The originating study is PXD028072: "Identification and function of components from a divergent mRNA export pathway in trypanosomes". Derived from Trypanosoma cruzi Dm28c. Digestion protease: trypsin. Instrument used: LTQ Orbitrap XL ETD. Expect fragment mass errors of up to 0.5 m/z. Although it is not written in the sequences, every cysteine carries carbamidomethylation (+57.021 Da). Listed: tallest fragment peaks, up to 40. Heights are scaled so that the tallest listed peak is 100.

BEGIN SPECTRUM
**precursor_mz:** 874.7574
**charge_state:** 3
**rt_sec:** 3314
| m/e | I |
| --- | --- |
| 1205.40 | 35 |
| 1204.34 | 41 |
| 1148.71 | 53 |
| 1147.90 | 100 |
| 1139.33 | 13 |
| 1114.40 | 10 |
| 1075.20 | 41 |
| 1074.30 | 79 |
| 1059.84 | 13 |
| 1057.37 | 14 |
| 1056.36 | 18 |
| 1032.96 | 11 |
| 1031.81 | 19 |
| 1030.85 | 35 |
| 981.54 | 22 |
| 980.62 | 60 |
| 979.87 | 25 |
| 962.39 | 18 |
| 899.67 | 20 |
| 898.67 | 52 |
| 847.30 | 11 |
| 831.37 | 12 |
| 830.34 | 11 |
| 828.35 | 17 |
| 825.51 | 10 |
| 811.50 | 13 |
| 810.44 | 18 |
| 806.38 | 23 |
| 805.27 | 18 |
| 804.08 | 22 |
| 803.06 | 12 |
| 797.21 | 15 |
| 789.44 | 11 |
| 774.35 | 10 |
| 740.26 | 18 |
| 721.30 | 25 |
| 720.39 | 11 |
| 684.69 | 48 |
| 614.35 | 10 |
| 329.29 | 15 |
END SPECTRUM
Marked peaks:
329.29 → b3
684.69 → y12 2+
803.06 → y21 3+
810.44 → b7-NH3
847.30 → y7-NH3
898.67 → y16 2+
979.87 → y17 2+
1030.85 → y18 2+
1074.30 → y19 2+
1114.40 → y9
1147.90 → y20 2+
1204.34 → y21 2+
Call: SQIFSTYADNQPGVHIQVFEGER, probability 0.90
Explained intensity: 44%
Cleavages seen: 8 of 22
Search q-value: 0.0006
Observed mass: 2621.250 Da